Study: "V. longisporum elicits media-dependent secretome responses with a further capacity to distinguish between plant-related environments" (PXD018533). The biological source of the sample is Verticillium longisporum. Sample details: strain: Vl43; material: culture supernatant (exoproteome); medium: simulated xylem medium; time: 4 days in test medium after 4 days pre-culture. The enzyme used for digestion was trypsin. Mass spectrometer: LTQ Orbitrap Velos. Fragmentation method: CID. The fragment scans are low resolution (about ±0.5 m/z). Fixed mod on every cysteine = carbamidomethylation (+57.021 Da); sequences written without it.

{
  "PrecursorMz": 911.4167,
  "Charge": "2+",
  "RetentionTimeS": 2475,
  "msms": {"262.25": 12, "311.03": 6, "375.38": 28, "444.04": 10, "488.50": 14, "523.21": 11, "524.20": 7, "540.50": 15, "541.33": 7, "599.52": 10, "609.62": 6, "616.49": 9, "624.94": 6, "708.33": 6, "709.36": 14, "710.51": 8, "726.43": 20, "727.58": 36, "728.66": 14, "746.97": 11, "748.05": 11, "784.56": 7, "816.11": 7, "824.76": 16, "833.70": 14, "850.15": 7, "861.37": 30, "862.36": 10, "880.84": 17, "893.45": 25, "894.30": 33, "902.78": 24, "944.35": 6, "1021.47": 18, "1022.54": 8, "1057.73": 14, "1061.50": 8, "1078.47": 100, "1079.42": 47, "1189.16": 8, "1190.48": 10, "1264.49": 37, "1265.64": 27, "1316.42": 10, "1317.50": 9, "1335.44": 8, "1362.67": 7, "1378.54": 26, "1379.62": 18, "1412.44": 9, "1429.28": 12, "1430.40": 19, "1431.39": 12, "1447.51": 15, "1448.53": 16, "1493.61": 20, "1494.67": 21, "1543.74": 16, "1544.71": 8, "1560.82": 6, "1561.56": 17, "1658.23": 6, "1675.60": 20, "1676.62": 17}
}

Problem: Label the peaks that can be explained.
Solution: 262.25 [y2], 616.49 [y5], 861.37 [y7], 1021.47 [y8], 1078.47 [y9], 1264.49 [y10], 1378.54 [y11], 1493.61 [y12], 444.04 [b5], 1447.51 [b13], 1560.82 [b14], 1675.60 [b15], 1061.50 [y9-NH3], 311.03 [b4-H2O], 944.35 [b9-NH3], 1316.42 [b12-H2O], 862.36 [y7 M+1], 1022.54 [y8 M+1], 1079.42 [y9 M+1], 1265.64 [y10 M+1], 1317.50 [b12-H2O M+1], 1379.62 [y11 M+1], 1448.53 [b13 M+1], 1494.67 [y12 M+1], 1676.62 [b15 M+1]

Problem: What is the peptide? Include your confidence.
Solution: VGTADNWGCNMQIIDK
Chance of being right: 99%

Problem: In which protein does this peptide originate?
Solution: Allergen Asp f 4 like protein (HYQ45_000607, A0A8I3AXF4), residues 110 to 125 (not unique: other genes encoding it, 4).